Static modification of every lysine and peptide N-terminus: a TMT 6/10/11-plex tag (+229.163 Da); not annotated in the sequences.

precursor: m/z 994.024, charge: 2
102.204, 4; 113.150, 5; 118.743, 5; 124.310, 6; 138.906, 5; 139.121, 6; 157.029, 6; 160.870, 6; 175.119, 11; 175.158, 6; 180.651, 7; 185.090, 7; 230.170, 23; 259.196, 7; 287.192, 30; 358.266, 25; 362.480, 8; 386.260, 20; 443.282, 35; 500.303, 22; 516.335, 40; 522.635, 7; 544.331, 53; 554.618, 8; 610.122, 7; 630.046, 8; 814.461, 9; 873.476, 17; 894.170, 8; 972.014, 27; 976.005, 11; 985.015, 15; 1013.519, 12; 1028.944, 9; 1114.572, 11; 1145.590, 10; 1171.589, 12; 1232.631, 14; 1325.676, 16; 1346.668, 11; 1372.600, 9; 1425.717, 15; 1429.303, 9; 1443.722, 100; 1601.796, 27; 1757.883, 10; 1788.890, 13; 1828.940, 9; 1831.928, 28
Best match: GVGTPGGSGGGTGPGISTVSR
Posterior probability: 99%
PTMs: only the fixed ones | Molecular formula: C79[13C]4H140N25[15N]O30 | Matched intensity: 65% | Cleavages seen: 12 of 20 | Observed mass: 1986.033 Da | Order not shown by the fragments: P14-G15, I16-S20
Fragment matches: y1 = 175.119, y9 = 873.476, y13 = 1145.590, y14 = 1232.631, y16 = 1346.668, y17 = 1443.722, y19 = 1601.796, b1 = 287.192, b2 = 386.260, b3 = 443.282, b4 = 544.331, b11 = 1013.519, b12 = 1114.572, b13 = 1171.589, b15 = 1325.676, y17-H2O = 1425.717, a1 = 259.196, a2 = 358.266, a4 = 516.335, precursor-H2O++ = 985.015, tag ion = 230.170

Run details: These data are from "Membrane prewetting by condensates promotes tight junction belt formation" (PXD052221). The material is from Canis lupus familiaris. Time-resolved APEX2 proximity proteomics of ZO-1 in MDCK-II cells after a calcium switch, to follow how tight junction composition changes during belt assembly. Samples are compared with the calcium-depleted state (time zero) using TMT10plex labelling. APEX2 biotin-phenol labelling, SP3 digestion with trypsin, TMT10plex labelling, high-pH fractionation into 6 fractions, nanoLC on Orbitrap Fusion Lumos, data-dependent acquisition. The sample was digested using trypsin. Source instrument: Orbitrap Fusion Lumos.